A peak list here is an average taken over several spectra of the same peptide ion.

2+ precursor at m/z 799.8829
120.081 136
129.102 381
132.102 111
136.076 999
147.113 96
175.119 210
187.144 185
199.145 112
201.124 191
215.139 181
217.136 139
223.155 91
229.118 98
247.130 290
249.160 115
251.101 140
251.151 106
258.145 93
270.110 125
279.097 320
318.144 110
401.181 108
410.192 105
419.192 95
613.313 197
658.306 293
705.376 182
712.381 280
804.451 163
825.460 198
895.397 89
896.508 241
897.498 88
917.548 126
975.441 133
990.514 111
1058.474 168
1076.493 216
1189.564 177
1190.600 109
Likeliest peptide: LKDGEDPGYTLYDL
Reliability: 90%
Next best: none
Molecular formula: C72H107N15O26 | Matched intensity: 40% | Bonds covered: 6 of 13
Assignments: {"y1": 132.102, "imm(Y)": 136.076, "y2-H2O": 229.118, "y2": 247.130, "DPG internal": 270.110, "PGY internal": 318.144, "y3": 410.192, "PGYT internal": 419.192, "b6": 658.306, "b9": 975.441, "b10-H2O": 1058.474, "b10": 1076.493, "b11": 1189.564}

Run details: Source organism: Escherichia coli. These are HCD spectra.